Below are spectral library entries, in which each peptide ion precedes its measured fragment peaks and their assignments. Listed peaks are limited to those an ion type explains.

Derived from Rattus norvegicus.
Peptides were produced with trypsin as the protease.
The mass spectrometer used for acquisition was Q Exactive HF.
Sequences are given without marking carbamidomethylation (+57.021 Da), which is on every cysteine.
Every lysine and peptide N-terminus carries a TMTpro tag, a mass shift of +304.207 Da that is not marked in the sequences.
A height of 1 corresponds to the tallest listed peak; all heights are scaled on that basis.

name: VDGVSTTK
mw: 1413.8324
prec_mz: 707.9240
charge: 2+
mz: [305.214,376.288,404.283,451.320,519.310,552.368,576.332,647.405,653.416,675.400,740.449,762.432,845.470,863.480,896.537,946.516,964.527,1011.565,1414.840]
i: [0.083,0.060,0.113,0.099,0.160,0.072,0.060,0.063,0.062,0.113,0.167,0.059,0.031,0.039,0.178,0.024,0.044,0.120,1.000]
ion: ["whole tag","a1","b1","y1","b2","y2","b3","a4","y3","b4","y4","b5","b6-H2O","b6","y6","b7-H2O","b7","y7","precursor"]
Estimated probability: 99%

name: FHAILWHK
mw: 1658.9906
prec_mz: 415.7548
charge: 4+
mz: [110.071,120.081,157.134,159.092,185.129,305.215,330.693,424.288,451.320,452.283,588.379,589.342,660.378,774.463]
i: [1.000,0.190,0.088,0.190,0.058,0.253,0.136,0.141,0.653,0.521,0.393,0.453,0.070,0.169]
ion: ["imm. H","imm. F","AI-CO internal","imm. W","AI internal","whole tag","b3(2+)","a1","y1","b1","y2","b2","b3","y3"]
Estimated probability: 99%

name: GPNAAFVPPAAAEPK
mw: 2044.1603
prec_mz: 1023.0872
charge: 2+
mz: [305.214,337.187,362.236,408.224,451.320,537.267,548.373,573.331,616.374,644.369,659.404,677.415,687.411,715.406,748.453,819.490,834.479,862.474,890.526,933.548,944.516,961.542,987.580,1066.623,1084.632,1183.701,1330.770,1497.803]
i: [0.043,0.023,0.084,0.033,0.037,0.120,0.637,0.066,0.046,0.150,0.052,0.072,0.043,0.301,0.079,0.062,0.131,0.653,0.038,0.130,0.032,0.792,0.100,0.055,1.000,0.054,0.021,0.029]
ion: ["whole tag","PPAA internal","b1","PPAAA internal","y1","PPAAAE internal","y2","b3","a4","b4","y3-H2O","y3","a5","b5","y4","y5","a6","b6","y6","a7","b7-NH3","b7","y7","y8-H2O","y8","y9","y10","b13"]
Estimated probability: 99%

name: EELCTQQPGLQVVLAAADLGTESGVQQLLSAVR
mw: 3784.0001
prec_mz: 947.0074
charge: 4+
mz: [175.119,230.114,268.166,345.224,396.224,432.256,495.293,545.340,563.300,594.361,658.424,676.384,786.484,836.414,914.542,937.461,1013.611,1047.509,1065.520,1070.632,1157.664,1165.584,1193.579,1286.708,1387.755,1426.765,1444.776,1460.739,1557.861,1672.887,1687.864,1743.924,1814.961]
i: [0.160,0.073,0.085,0.075,0.300,0.250,0.210,0.156,0.255,0.159,0.126,0.442,0.182,0.434,0.316,0.201,0.084,0.101,0.325,0.322,0.400,0.092,1.000,0.183,0.132,0.086,0.354,0.104,0.100,0.092,0.224,0.096,0.081]
ion: ["y1","TQ internal","PGL internal","y3","QPGL internal","y4","PGLQV internal","y5","b2","PGLQVV internal","y6","b3","y7","b4","y8","b5","y9","b6-H2O","b6","y10","y11","a7","b7","y12","y13","y14-H2O","y14","b10","y15","y16","b12","y17","y18"]
Estimated probability: 99%